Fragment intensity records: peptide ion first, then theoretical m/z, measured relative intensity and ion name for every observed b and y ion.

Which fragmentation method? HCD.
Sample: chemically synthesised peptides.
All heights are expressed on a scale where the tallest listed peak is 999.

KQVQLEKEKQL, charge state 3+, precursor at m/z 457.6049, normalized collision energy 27
132.102 299 y1
242.648 103 b4^2
257.161 63 b2
260.160 155 y2
299.190 31 b5^2
323.200 156 y5^2
356.229 138 b3
387.721 47 y6^2
388.255 94 y3
444.263 66 y7^2
484.288 356 b4
492.280 179 b8^2
508.293 80 y8^2
517.298 210 y4
556.327 999 b9^2
557.827 453 y9^2
597.372 253 b5
620.356 437 b10^2
621.856 675 y10^2
645.393 427 y5
726.414 165 b6
774.436 238 y6
854.509 37 b7
887.520 166 y7
983.552 115 b8
1015.578 62 y8

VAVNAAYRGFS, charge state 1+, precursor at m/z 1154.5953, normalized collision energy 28
455.261 189 b5
526.298 318 b6
689.362 189 b7
771.378 162 y7
845.463 999 b8
902.484 140 b9
1049.553 783 b10

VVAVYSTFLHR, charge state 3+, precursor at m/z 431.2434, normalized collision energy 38
156.593 18 y2^2
175.119 999 y1
199.144 641 b2
213.135 18 y3^2
270.181 266 b3
286.669 64 y4^2
312.178 467 y2
337.193 63 y5^2
369.250 16 b4
380.709 57 y6^2
425.262 412 y3
462.240 33 y7^2
511.775 2 y8^2
559.306 6 b10^2
572.330 364 y4
673.378 341 y5
760.410 745 y6
923.473 605 y7
1022.542 53 y8
1093.579 19 y9

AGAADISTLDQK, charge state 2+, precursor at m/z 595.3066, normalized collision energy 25
129.066 152 b2
147.113 143 y1
200.103 422 b3
271.140 250 b4
275.171 151 y2
386.167 325 b5
390.198 181 y3
495.759 40 y9^2
499.251 208 b6
503.282 110 y4
531.277 112 y10^2
559.788 59 y11^2
586.283 452 b7
604.330 237 y5
687.331 35 b8
691.362 999 y6
804.446 381 y7
915.442 46 b10
919.473 581 y8
990.510 309 y9
1061.547 56 y10
1118.569 30 y11

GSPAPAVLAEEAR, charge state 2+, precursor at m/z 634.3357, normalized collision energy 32
145.061 22 b2
175.119 51 y1
242.114 130 b3
246.156 37 y2
313.151 161 b4
375.199 39 y3
394.219 6 y7^2
410.203 10 b5
478.264 591 y9^2
481.241 9 b6
504.241 71 y4
513.783 31 y10^2
562.309 95 y11^2
575.278 225 y5
580.309 16 b7
605.825 4 y12^2
688.362 308 y6
693.393 4 b8
787.431 193 y7
858.468 117 y8
955.521 999 y9
1026.558 93 y10
1123.611 39 y11

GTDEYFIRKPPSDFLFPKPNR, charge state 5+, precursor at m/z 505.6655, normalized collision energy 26
159.076 906 b2
175.119 118 y1
193.611 109 y3^2
257.658 110 y4^2
306.185 316 y5^2
379.719 258 y6^2
386.215 999 y3
436.261 89 y7^2
472.254 615 y12^3
509.795 243 y8^2
514.310 248 y4
567.309 220 y9^2
604.681 175 y15^3
610.825 71 y10^2
611.362 509 y5
653.704 404 y16^3
659.351 269 y11^2
708.058 678 y17^3